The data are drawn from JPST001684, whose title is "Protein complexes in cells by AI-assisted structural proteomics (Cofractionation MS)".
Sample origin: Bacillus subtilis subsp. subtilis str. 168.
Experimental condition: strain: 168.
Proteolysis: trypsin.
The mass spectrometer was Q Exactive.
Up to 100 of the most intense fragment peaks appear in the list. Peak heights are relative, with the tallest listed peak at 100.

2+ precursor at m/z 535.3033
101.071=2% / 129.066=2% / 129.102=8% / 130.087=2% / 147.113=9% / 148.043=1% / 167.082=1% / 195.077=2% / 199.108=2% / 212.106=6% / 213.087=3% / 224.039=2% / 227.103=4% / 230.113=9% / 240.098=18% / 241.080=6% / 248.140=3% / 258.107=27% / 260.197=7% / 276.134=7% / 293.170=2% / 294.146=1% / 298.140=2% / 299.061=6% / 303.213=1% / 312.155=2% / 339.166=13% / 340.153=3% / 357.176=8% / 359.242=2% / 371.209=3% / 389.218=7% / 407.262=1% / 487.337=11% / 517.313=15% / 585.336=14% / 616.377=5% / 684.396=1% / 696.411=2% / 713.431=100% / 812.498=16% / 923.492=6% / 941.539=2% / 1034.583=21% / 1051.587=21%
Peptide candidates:
  QEVPEAIRK: confident
Modified residues: none
Molecular formula: C46H80N14O15
Explained intensity: 66%
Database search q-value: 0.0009
Source protein: Small ribosomal subunit protein uS5 (rpsE, P21467)
Location: 54-62
Neutral mass: 1068.592 Da
Order not fixed by the main ion series: A6-I7
Peak identities: 147.11: y1, 303.21: y2, 487.34: y4, 616.38: y5, 713.43: y6, 812.50: y7, 941.54: y8, 258.11: b2, 357.18: b3, 923.49: b8, 129.10: y1-18, 130.09: y1-17, 696.41: y6-17, 240.10: b2-18, 241.08: b2-17, 339.17: b3-18, 340.15: b3-17, 101.07: a1, 230.11: a2, 199.11: int(PE-28), 227.10: int(PE), 298.14: int(PEA)